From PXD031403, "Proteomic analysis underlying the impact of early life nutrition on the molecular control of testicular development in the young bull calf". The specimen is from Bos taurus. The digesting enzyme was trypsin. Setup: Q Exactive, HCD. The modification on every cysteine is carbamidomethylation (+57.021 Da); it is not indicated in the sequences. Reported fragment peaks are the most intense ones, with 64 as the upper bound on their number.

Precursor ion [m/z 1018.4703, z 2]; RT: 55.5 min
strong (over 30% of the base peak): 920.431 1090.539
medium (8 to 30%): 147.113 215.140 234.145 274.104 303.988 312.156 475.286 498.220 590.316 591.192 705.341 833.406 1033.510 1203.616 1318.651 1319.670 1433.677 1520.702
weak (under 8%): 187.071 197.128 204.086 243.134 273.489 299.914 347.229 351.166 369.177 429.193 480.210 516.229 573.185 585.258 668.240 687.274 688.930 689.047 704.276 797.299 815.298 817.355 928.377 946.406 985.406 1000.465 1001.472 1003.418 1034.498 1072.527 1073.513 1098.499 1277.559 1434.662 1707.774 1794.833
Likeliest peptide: ELSGESDDLGISQDDQLSK
Probability correct: 99%
Calculated monoisotopic mass: 2034.9229 Da; Explained intensity: 74%; Bonds covered: 15 of 18; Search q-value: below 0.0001; Protein match: SH3 domain-containing kinase-binding protein 1 (SH3KBP1, A0A3Q1MUZ8); Position in protein: 154-172; Neutral mass: 2034.926 Da
Marked peaks:
m/z 147.113: y1
m/z 187.071: int. GE
m/z 215.140: a2
m/z 234.145: y2
m/z 243.134: b2
m/z 274.104: int. SGE
m/z 312.156: b3-18
m/z 347.229: y3
m/z 369.177: b4-18
m/z 475.286: y4
m/z 498.220: b5-18
m/z 516.229: b5
m/z 585.258: b6-18
m/z 590.316: y5
m/z 705.341: y6
m/z 815.298: b8-18
m/z 833.406: y7
m/z 920.431: y8
m/z 946.406: b9
m/z 985.406: b10-18
m/z 1003.418: b10
m/z 1033.510: y9
m/z 1072.527: y10-18
m/z 1073.513: y10-17
m/z 1090.539: y10
m/z 1098.499: b11-18
m/z 1203.616: y11
m/z 1318.651: y12
m/z 1433.677: y13
m/z 1520.702: y14